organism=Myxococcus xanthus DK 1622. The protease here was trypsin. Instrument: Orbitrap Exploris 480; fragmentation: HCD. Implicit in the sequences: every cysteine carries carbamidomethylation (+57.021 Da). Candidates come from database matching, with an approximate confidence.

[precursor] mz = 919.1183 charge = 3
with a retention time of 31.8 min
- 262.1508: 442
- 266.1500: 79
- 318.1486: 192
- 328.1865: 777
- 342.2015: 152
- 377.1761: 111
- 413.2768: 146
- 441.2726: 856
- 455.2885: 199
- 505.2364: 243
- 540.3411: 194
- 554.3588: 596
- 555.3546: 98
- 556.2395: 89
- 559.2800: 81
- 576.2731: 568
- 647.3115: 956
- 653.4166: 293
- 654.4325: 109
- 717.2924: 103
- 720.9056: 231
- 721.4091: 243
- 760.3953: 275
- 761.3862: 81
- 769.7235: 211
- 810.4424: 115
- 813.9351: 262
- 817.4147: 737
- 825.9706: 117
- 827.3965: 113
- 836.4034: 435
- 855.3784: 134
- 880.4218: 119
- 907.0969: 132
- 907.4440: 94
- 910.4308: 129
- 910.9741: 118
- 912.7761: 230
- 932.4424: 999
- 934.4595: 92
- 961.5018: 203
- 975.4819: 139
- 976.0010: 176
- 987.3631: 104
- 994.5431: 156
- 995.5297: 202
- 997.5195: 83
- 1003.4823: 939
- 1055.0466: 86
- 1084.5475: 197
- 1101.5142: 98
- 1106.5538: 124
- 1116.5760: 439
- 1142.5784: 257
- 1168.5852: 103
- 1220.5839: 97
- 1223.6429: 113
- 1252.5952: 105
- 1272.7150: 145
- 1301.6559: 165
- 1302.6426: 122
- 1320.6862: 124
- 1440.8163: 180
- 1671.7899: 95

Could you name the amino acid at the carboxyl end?
It is arginine (R).

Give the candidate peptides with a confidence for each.
1. VDILIVDDNSPDGTGQLADGLAAQDSR	99%

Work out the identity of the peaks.
y9 = 932.44 | y6 = 647.31 | y10 = 1003.48 | b4 = 441.27 | b3 = 328.19 | y8 = 817.41 | b5 = 554.36 | y5 = 576.27 | y2 = 262.15 | y11 = 1116.58 | y17^2 = 836.40 | b6 = 653.42 | y7 = 760.40 | y4 = 505.24 | internal DILI = 455.29 | b10 = 1084.55 | y13 = 1301.66 | internal DIL = 342.20 | a4 = 413.28 | y17-H2O^2 = 827.40 | y3 = 377.18 | y17 = 1671.79 | internal PDGTGQ = 556.24 | b9 = 997.52

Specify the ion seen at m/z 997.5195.
The peak at m/z 997.5195 is b9: the first 9 residues (VDILIVDDN), charge 1+.